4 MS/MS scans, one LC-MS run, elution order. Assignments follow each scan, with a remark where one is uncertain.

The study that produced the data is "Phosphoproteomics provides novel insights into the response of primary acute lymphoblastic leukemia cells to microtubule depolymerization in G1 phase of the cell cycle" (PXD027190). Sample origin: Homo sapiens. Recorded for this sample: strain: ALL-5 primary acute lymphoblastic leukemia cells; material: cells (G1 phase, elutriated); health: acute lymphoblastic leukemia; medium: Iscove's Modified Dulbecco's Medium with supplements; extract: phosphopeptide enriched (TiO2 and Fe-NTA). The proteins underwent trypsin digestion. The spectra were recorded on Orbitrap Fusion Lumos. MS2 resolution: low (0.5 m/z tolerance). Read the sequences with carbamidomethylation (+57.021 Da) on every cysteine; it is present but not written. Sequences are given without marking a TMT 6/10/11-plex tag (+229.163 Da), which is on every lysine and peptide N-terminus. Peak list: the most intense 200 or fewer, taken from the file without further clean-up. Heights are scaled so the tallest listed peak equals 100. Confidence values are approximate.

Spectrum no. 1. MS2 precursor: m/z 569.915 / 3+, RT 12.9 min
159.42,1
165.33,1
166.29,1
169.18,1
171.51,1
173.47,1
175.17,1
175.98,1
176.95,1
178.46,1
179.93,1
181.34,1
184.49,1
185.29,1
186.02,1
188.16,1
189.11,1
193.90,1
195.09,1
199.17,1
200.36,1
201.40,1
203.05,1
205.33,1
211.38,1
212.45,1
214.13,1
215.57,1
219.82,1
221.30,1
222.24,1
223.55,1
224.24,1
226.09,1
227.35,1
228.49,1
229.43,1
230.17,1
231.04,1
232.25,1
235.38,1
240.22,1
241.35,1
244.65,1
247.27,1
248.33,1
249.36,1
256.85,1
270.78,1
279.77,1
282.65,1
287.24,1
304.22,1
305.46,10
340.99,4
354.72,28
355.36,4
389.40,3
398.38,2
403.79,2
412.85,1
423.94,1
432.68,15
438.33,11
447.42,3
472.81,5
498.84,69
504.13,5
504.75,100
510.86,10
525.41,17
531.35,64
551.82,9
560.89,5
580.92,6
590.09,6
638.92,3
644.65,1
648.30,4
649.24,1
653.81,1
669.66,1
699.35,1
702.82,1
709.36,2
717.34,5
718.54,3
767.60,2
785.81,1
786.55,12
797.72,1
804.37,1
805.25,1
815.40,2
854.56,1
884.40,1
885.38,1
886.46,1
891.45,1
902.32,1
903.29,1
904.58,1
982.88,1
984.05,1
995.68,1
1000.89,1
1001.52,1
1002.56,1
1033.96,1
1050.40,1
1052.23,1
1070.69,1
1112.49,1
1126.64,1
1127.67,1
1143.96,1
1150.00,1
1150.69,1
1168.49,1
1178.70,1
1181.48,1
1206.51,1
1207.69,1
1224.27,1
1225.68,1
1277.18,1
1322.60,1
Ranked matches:
  RPGS[Phospho]VSS[Phospho]TDQER (0.80)
  RPGS[Phospho]VS[Phospho]STDQER (0.10)
  RPGS[Phospho]VSST[Phospho]DQER (0.05)
The fragments leave the site open.
Precursor neutral mass: 1706.723 Da
Assigned peaks under the best match: b6-H2O^2+ (438.33); b4-H3PO4^2+ (305.46); b9-H3PO4^2+ (590.09); y6-H3PO4 (717.34); y5 (648.30); b6^2+ (447.42); b9^2+ (638.92); y5 M+1 (649.24)

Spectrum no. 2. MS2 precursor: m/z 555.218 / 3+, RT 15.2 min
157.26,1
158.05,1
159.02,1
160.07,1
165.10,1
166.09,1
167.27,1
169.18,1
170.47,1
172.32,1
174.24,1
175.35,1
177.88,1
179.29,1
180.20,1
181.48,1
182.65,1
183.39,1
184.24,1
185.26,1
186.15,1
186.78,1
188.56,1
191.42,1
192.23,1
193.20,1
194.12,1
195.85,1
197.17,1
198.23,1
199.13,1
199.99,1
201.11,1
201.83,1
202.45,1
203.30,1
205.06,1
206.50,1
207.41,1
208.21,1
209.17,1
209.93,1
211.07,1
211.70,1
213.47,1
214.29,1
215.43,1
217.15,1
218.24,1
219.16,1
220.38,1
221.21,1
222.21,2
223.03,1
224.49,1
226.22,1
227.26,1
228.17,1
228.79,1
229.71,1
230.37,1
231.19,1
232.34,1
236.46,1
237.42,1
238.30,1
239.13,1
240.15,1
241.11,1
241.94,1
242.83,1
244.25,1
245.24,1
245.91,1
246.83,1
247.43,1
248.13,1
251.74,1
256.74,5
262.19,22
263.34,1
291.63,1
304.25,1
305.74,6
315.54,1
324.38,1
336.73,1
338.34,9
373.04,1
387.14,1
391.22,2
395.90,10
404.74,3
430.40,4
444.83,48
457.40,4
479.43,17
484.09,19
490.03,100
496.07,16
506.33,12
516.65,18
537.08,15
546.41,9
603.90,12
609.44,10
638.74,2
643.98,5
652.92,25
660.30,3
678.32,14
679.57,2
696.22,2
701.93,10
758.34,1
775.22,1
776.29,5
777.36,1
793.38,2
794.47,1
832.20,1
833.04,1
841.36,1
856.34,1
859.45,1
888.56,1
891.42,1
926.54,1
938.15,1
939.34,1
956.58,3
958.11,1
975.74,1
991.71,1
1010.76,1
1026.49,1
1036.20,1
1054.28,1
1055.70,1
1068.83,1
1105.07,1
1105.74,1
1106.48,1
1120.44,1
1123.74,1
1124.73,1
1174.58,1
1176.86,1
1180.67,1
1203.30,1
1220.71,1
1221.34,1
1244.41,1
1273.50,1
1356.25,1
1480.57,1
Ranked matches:
  GRS[Phospho]YDS[Phospho]SMESR (0.90)
  GRS[Phospho]YDSS[Phospho]MESR (0.10)
The fragments leave the site open.
Bond coverage: 4 of 10; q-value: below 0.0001; Precursor neutral mass: 1662.632 Da
Assigned peaks under the best match: b5^2+ (444.83); b9-H3PO4^2+ (652.92); y2 (262.19); b6-H3PO4^2+ (479.43); y6-H3PO4 (678.32); b5-H3PO4^2+ (395.90); b9^2+ (701.93); y5 (609.44); b4-H3PO4^2+ (338.34); y6 (776.29); b3-H3PO4^2+ (256.74); y8-H3PO4 (956.58); y3 (391.22); y7-H3PO4 (793.38); y6 M+1 (777.36); y7-H3PO4 M+1 (794.47)

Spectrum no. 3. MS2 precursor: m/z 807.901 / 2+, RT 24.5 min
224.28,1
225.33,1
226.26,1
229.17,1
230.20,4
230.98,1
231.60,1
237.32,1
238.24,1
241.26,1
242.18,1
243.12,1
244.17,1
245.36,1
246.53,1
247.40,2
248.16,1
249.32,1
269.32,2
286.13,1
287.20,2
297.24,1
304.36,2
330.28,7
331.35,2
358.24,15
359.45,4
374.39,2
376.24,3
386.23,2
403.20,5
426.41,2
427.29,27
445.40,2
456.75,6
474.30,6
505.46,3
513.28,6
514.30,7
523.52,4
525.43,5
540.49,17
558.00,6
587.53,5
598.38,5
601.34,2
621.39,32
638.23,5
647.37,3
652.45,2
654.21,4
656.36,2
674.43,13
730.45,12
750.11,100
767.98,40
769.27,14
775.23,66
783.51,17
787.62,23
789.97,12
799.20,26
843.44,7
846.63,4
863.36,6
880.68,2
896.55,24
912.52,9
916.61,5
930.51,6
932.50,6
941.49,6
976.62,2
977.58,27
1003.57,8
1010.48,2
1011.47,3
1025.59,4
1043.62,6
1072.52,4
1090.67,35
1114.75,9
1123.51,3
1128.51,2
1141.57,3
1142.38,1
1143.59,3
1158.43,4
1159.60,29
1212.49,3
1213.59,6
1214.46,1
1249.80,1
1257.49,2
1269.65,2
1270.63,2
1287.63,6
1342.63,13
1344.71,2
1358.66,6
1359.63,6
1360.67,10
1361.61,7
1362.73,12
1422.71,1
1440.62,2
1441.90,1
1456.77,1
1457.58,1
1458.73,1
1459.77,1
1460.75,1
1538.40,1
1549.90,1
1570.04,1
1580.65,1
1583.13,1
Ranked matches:
  QS[Phospho]SSEISLAVER (0.50)
  QSS[Phospho]SEISLAVER (0.40)
  QSSS[Phospho]EISLAVER (0.10)
The fragments leave the site open.
Precursor neutral mass: 1613.787 Da
Assigned peaks under the best match: y10 (1090.67); y11-H3PO4 (1159.60); b2-H3PO4 (427.29); prec-H2O^2+ (799.20); y7 (787.62); b1 (358.24); b11-H3PO4 (1342.63); y6 (674.43); b5-H3PO4 (730.45); b9-H3PO4 (1114.75); y9 (1003.57); a1 (330.28); b3-H3PO4 (514.30); b6-H3PO4 (843.44); b6 (941.49); b7-H3PO4 (930.51); b8-H3PO4 (1043.62); y4 (474.30); b10-H3PO4 (1213.59); y8 (916.61); y5 (587.53); y3 (403.20); y10-H2O (1072.52); b8-H2O (1123.51); b8 (1141.57); b7-NH3 (1011.47); b9 (1212.49); b11 (1440.62); y3-NH3 (386.23); b7-H2O (1010.48); y6-H2O (656.36); b4-H3PO4 (601.34); b8 M+1 (1142.38); b10-H3PO4 M+1 (1214.46)

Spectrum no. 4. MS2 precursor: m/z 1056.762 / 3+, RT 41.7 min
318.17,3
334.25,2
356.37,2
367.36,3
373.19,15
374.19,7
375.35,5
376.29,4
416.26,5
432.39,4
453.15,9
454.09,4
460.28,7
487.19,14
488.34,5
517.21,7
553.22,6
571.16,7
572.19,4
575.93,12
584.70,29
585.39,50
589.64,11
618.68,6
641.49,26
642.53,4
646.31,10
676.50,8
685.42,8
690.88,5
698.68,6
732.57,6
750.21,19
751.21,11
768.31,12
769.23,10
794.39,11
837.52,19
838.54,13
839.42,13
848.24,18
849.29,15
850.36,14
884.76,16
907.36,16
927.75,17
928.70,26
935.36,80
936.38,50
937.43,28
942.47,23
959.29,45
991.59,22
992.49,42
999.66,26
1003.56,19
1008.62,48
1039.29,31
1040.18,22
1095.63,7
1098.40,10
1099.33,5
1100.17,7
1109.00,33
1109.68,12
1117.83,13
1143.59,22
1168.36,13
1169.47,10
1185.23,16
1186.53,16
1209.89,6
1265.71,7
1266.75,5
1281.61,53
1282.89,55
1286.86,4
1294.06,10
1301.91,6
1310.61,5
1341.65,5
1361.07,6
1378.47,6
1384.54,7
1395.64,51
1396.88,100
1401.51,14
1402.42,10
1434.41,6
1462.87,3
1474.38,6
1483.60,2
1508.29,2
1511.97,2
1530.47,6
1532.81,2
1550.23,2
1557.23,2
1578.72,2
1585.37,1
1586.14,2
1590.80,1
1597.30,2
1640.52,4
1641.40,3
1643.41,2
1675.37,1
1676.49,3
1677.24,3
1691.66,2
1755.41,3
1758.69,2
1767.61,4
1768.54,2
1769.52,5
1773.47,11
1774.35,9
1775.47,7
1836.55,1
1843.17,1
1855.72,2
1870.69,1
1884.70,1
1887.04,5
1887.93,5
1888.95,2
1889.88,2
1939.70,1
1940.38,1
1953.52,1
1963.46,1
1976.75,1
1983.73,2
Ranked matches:
  DDGEM[Oxidation]GGNFLNPFQSESYSPSMTM[Oxidation]S[Phospho]V (0.60)
  DDGEM[Oxidation]GGNFLNPFQSESYSPSMT[Phospho]M[Oxidation]SV (0.15)
  DDGEM[Oxidation]GGNFLNPFQSESYSPS[Phospho]MTM[Oxidation]SV (0.15)
  DDGEM[Oxidation]GGNFLNPFQSESYS[Phospho]PSMTM[Oxidation]SV (0.05)
The fragments leave the site open.
Precursor neutral mass: 3167.264 Da
Assigned peaks under the best match: y8 (935.36); b10 (1281.61); b11 (1395.64); y8 M+1 (936.38); b16^2+ (992.49); b10^2+ (641.49); y8-H3PO4 (837.52); y7-H3PO4 (750.21); b8-H2O (1003.56); y7 (848.24); b15^2+ (927.75); y10 (1185.23); b7 (907.36); b14^2+ (884.76); y12 (1401.51); b9 (1168.36); b18^2+ (1117.83); y8-H3PO4 M+1 (838.54); y15 (1773.47); y9 (1098.40); b9 M+1 (1169.47); b4 (646.31); y12 M+1 (1402.42); y15 M+1 (1774.35); b2 (460.28); b3 (517.21); y9 M+1 (1099.33); y14 (1676.49); y3-H3PO4 (334.25); y14-H3PO4 (1578.72)